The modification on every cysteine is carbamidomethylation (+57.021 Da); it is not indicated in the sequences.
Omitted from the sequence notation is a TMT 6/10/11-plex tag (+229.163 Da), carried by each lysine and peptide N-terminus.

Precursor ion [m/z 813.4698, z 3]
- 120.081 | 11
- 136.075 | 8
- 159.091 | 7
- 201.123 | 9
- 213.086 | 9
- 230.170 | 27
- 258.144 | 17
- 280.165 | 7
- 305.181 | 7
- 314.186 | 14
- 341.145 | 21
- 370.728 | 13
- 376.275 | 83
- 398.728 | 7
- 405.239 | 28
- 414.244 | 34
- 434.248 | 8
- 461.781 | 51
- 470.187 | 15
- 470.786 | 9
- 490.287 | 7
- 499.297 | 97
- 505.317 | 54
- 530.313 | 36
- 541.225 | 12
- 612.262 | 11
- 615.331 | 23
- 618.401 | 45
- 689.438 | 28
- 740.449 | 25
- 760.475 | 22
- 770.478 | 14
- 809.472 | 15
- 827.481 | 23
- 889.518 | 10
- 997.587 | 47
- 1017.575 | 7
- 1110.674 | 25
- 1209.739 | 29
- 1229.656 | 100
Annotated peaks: internal IS = 201.123, internal PD = 213.086, whole tag = 230.170, internal SLG = 258.144, internal PDQ = 341.145, y1 = 376.275, internal PDQE = 470.187, y2 = 505.317, b4 = 530.313, internal PDQEA = 541.225, internal PDQEAA = 612.262, y9++ = 615.331, y3 = 618.401, y4 = 689.438, b6 = 740.449, y5 = 760.475, b7-H2O = 809.472, b7 = 827.481, y6 = 889.518, b9 = 997.587, y7 = 1017.575, b10 = 1110.674, b11 = 1209.739, y9 = 1229.656
Leading candidate: AGATPISLGLVPDQEAALEK
Confidence: 99%
Runners-up: none in contention
Theoretical neutral mass: 2437.3834 Da
Explained intensity: 68%
Bonds covered: 13 of 19
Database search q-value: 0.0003
Neutral mass: 2437.388 Da
Residues the ladder does not order: A1-T4, P5-I6, L8-G9, P12-D13

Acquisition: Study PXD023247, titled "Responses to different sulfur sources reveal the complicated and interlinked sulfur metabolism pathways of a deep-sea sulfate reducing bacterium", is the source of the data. Material from Oceanidesulfovibrio marinus was analysed. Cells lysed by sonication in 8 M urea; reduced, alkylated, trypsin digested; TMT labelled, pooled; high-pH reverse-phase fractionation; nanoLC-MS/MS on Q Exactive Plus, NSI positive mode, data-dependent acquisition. Digest: trypsin. For these measurements the instrument was Q Exactive Plus and fragmentation was done by HCD.